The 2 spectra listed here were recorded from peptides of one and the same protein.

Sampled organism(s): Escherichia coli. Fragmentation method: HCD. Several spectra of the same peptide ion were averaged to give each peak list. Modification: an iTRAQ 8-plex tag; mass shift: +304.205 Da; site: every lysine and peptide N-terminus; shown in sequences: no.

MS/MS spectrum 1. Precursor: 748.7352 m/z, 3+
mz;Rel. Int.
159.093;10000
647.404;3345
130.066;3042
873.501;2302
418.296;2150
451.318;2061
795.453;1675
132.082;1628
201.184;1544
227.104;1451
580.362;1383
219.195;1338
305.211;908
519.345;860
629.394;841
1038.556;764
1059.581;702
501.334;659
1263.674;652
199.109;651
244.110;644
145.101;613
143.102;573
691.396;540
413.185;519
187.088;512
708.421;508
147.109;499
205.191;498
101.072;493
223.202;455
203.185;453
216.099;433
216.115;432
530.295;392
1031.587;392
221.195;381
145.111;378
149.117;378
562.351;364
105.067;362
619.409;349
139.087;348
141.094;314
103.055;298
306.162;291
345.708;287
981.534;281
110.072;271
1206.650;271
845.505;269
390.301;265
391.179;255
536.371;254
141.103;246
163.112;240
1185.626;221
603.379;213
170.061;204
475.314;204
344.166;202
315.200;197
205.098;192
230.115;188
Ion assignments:
451.318	y_1 +K
580.362	y_2 +E
708.421	y_3 +Q
795.453	y_4 +S
981.534	y_5 +W
1038.556	y_6 +G
1185.626	y_7 +F
418.296	b_1 +L
519.345	b_2 +T
647.404	b_3 +Q
873.501	b_5 +PE
1059.581	b_6 +W
1206.650	b_7 +F
1263.674	b_8 +G
562.351	y_2-H2O
691.396	y_3-NH3
345.708	y_3-H2O^2
501.334	b_2-H2O
629.394	b_3-H2O
390.301	a_1
619.409	a_3
845.505	a_5
1031.587	a_6
199.109	int(PE-CO)
205.098	int(FG)
216.099	int(SQ)
216.115	int(GW-CO)
227.104	int(PE)
230.115	int(TQ)
244.110	int(GW)
391.179	int(WFG)
413.185	int(PEW)
101.072	Q immonium
159.093	W immonium
305.211	tag ion
Proposed peptide: LTQPEWFGWSQEK - very strong

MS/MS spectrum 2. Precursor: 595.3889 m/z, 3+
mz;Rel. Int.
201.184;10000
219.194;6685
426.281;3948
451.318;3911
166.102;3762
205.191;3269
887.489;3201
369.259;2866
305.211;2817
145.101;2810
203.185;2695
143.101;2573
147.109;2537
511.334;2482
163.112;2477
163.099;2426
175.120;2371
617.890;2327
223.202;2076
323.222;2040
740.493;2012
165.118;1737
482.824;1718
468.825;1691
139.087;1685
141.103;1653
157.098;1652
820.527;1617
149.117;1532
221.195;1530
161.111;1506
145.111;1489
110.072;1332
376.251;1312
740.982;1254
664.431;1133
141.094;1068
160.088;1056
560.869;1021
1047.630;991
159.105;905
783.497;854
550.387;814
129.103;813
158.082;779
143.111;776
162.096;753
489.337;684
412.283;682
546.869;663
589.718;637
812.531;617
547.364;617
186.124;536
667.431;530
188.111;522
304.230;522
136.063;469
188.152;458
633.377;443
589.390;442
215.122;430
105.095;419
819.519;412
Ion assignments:
451.318	y_1 +K
550.387	y_2 +V
664.431	y_3 +N
820.527	y_5 +GV
369.259	b_1^2 +K
426.281	b_2^2 +N
482.824	b_3^2 +I
511.334	b_4^2 +G
560.869	b_5^2 +V
617.890	b_6^2 +N
667.431	b_7^2 +V
589.390	p-H2O^3
589.718	p-NH3^3
305.211	tag ion
Proposed peptide: KNIGVNVK - very strong

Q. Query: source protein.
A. Periplasmic oligopeptide-binding protein OppA (oppA, P23843).

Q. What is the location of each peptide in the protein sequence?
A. LTQPEWFGWSQEK (353-365), KNIGVNVK (410-417).

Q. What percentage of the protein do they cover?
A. They cover 4% of the protein, 21 of its 543 residues.